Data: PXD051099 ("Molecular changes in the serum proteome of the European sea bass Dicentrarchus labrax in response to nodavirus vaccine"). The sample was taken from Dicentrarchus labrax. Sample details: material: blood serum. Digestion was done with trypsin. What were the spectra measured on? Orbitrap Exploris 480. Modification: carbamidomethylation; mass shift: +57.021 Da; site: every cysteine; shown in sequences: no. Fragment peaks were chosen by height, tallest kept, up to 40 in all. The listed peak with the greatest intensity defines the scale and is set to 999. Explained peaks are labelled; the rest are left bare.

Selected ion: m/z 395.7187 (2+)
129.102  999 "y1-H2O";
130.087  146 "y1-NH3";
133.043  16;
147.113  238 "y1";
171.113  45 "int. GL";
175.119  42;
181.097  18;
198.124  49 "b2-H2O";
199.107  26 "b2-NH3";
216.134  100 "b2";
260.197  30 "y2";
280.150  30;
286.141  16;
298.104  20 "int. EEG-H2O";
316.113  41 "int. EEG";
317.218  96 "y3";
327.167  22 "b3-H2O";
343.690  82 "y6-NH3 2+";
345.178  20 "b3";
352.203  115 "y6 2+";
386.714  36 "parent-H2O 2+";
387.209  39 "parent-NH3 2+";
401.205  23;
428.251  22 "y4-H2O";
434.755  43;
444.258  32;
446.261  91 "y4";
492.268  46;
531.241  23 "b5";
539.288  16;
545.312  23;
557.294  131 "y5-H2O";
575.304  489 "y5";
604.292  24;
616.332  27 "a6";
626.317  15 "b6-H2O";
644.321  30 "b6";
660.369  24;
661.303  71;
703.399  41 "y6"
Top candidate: SKEEGLK (0.99)
PTMs: none
Molecular formula: C33H59N9O13
Theoretical neutral mass: 789.4232 Da
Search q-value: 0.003
Taxon: Dicentrarchus labrax
Cleavage: one end was not made by the enzyme
Order taken from the database: none